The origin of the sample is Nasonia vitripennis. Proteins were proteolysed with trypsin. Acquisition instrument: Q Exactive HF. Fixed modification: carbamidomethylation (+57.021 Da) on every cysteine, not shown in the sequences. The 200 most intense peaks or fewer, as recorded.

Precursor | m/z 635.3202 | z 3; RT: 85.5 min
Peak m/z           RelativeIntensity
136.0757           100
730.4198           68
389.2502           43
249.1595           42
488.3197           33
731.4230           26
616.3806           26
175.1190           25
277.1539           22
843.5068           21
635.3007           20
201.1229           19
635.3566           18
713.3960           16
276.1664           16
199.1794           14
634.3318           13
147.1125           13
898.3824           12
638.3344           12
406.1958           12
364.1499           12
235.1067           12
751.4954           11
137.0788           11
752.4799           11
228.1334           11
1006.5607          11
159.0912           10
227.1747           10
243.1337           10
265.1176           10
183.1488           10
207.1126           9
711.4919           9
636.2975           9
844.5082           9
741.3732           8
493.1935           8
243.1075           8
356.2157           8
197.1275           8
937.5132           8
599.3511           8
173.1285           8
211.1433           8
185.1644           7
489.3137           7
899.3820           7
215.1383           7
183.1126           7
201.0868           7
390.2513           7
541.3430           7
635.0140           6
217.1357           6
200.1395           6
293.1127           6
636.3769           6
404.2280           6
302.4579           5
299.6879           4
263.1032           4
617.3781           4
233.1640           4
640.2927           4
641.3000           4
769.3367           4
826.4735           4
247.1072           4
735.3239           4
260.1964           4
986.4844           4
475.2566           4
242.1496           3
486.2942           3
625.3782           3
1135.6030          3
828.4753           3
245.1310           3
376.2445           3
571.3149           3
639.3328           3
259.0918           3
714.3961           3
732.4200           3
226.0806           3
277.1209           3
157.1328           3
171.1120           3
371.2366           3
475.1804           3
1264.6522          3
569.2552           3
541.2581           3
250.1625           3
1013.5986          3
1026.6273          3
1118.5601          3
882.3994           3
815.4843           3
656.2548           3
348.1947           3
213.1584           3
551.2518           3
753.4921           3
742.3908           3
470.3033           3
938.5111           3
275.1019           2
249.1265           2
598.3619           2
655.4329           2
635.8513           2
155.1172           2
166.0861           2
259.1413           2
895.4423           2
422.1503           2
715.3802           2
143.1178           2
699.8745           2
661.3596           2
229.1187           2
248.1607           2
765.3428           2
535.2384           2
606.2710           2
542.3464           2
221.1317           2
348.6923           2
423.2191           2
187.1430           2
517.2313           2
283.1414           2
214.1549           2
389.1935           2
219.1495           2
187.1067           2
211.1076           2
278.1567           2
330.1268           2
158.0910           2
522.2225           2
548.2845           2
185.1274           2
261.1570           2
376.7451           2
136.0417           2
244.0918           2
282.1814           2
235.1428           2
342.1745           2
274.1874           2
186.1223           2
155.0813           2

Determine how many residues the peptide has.
15 amino acid residues.

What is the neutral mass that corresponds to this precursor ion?
The expression (m/z − 1.00728) × 3 evaluates to 1902.939 Da.

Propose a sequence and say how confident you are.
{"YLEYAEEYLNQVLTR": "99%"}

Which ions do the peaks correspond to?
[(175.1190, "y1"), (276.1664, "y2"), (389.2502, "y3"), (488.3197, "y4"), (616.3806, "y5"), (730.4198, "y6"), (843.5068, "y7"), (1006.5607, "y8"), (1135.6030, "y9"), (1264.6522, "y10"), (277.1539, "b2"), (406.1958, "b3"), (569.2552, "b4"), (640.2927, "b5"), (769.3367, "b6"), (898.3824, "b7"), (158.0910, "y1-NH3"), (371.2366, "y3-H2O"), (186.1223, "y3-H2O^2"), (470.3033, "y4-H2O"), (598.3619, "y5-H2O"), (599.3511, "y5-NH3"), (299.6879, "y5-H2O^2"), (713.3960, "y6-NH3"), (826.4735, "y7-NH3"), (741.3732, "y12-NH3^2"), (259.1413, "b2-H2O"), (551.2518, "b4-H2O"), (249.1595, "a2"), (185.1644, "int VL-CO"), (187.1430, "int LT-CO"), (197.1275, "int LT-H2O"), (200.1395, "int LN-CO"), (201.0868, "int AE"), (207.1126, "int YA-CO"), (213.1584, "int VL"), (215.1383, "int LT"), (228.1334, "int LN"), (235.1067, "int YA"), (243.1075, "int NQ"), (243.1337, "int LE"), (259.0918, "int EE"), (265.1176, "int EY-CO"), (275.1019, "int EY-H2O"), (293.1127, "int EY"), (330.1268, "int AEE"), (342.1745, "int NQV"), (364.1499, "int EYA"), (493.1935, "int EYAE"), (535.2384, "int EEYL"), (136.0757, "imm Y"), (137.0788, "imm Y+i"), (250.1625, "a2+i"), (278.1567, "b2+i"), (390.2513, "y3+i"), (617.3781, "y5+i"), (714.3961, "y6-NH3+i"), (731.4230, "y6+i"), (732.4200, "y6+2i"), (844.5082, "y7+i"), (899.3820, "b7+i")]

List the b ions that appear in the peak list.
b2, b3, b4, b5, b6 and b7.

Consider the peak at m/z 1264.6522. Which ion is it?
The m/z 1264.6522 peak is y10, meaning the last 10 residues (EEYLNQVLTR), charge 1+.

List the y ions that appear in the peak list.
y1, y2, y3, y4, y5, y6, y7, y8, y9 and y10.